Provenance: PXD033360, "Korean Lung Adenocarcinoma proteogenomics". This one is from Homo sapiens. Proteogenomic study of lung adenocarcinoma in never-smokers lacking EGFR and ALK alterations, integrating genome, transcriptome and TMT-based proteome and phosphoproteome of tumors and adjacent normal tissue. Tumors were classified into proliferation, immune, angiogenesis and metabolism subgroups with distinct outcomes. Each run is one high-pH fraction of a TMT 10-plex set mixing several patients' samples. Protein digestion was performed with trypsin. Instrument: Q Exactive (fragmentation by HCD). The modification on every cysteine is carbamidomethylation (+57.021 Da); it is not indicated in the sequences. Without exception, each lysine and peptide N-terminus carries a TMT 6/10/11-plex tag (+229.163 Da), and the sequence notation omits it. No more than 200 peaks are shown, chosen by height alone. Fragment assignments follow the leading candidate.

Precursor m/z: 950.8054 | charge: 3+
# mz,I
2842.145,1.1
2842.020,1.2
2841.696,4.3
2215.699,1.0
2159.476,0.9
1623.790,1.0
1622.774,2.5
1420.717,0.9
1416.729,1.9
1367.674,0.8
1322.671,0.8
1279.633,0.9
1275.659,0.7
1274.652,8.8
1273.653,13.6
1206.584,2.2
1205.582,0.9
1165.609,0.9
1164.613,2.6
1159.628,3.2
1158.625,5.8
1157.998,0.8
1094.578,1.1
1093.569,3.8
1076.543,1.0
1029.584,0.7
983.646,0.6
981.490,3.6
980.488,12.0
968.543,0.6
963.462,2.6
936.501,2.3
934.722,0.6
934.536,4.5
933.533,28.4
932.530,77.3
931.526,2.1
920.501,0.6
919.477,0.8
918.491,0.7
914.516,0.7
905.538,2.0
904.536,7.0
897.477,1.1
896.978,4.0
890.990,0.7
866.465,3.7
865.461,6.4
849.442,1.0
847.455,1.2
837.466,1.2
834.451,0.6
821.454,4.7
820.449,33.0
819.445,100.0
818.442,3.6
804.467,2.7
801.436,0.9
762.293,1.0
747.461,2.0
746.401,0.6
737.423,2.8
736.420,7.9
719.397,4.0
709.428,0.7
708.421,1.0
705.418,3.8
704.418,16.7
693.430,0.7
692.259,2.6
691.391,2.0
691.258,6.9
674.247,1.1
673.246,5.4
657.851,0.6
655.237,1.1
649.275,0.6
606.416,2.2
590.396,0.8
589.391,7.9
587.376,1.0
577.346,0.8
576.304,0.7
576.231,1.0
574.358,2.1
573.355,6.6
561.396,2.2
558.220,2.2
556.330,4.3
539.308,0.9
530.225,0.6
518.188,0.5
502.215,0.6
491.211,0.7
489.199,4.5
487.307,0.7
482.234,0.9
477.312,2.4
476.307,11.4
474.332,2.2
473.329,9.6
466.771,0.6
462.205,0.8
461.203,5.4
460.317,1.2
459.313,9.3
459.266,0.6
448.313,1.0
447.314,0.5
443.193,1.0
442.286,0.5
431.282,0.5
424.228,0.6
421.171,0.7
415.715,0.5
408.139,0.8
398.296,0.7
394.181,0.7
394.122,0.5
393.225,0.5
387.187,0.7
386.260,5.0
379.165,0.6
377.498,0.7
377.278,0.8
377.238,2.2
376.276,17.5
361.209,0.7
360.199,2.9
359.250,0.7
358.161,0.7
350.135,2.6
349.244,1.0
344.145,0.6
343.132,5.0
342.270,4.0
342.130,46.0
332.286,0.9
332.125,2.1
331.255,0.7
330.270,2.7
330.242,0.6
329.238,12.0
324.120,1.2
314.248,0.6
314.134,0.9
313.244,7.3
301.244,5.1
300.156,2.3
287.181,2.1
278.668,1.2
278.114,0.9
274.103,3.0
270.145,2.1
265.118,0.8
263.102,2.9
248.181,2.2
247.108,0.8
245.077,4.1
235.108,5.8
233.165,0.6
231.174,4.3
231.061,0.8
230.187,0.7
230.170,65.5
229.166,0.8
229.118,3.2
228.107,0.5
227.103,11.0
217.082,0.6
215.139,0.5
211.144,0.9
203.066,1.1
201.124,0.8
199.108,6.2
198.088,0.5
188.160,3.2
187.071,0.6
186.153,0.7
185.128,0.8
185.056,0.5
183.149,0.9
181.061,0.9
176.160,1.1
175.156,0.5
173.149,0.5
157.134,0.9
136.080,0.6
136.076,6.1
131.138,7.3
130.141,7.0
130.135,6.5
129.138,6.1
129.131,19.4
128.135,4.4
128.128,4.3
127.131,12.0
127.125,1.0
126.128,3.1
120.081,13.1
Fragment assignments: 376.276 y1 +K; 329.238 b1 +V; 476.307 b2 +F; 589.391 b3 +L; 704.418 b4 +D; 819.445 b5 +D; 932.530 b6 +L; 1029.584 b7 +P; 1158.625 b8 +E; 1273.653 b9 +D; 1420.717 b10 +F; 1622.774 b12 +SD; 359.250 y1-NH3; 459.313 y2-CH4SO; 573.355 y3-CH4SO; 736.420 y4-CH4SO; 865.461 y5-CH4SO; 980.488 y6-CH4SO; 1093.569 y7-CH4SO; 1164.613 y8-CH4SO; 1279.633 y9-CH4SO; 801.436 b5-H2O; 914.516 b6-H2O; 301.244 a1; 448.313 a2; 561.396 a3; 904.536 a6; 157.134 int(AL-CO); 183.149 int(LP-CO); 185.056 int(SD-H2O); 185.128 int(AL); 187.071 int(DA); 199.108 int(PE-CO); 201.124 int(LD-CO); 203.066 int(SD); 211.144 int(LP); 217.082 int(ED-CO); 227.103 int(PE); 229.118 int(LD); 231.061 int(DD); 235.108 int(FS); 245.077 int(ED); 263.102 int(DF); 274.103 int(SDA); 278.114 int(YN); 300.156 int(DAL); 324.120 int(PED-H2O); 332.125 int(DFS-H2O); 342.130 int(PED); 344.145 int(LDD); 350.135 int(DFS); 358.161 int(LDE); 387.187 int(SDAL); 408.139 int(DEY); 421.171 int(FSDA); 489.199 int(PEDF); 491.211 int(FLDD); 576.231 int(PEDFS); 691.258 int(PEDFSD); 120.081 F immonium; 136.076 Y immonium; 230.170 tag ion; 126.128 tag reporter; 127.125 tag reporter; 127.131 tag reporter; 128.128 tag reporter; 128.135 tag reporter; 129.131 tag reporter; 129.138 tag reporter; 130.135 tag reporter; 130.141 tag reporter; 131.138 tag reporter; 228.107 int(PE) 13C; 231.174 tag ion 13C; 330.242 b1 13C; 343.132 int(PED) 13C; 377.278 y1 13C; 460.317 y2-CH4SO 13C; 477.312 b2 13C; 574.358 y3-CH4SO 13C; 590.396 b3 13C; 692.259 int(PEDFSD) 13C; 705.418 b4 13C; 737.423 y4-CH4SO 13C; 820.449 b5 13C; 821.454 b5 13C2; 866.465 y5-CH4SO 13C; 905.538 a6 13C; 933.533 b6 13C; 934.536 b6 13C2; 981.490 y6-CH4SO 13C; 1094.578 y7-CH4SO 13C; 1159.628 b8 13C; 1165.609 y8-CH4SO 13C; 1274.652 b9 13C; 1275.659 b9 13C2; 1623.790 b12 13C
Putative IDs:
- VFLDDLPEDFSDALDEYNM[Oxidation]K [90%]
Chemical formula: C122[13C]8H194N24[15N]2O43S
Monoisotopic mass: 2849.3723 Da
Intensity explained: 82%
Backbone bonds with an ion: 12 of 19
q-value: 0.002
Observed mass: 2849.394 Da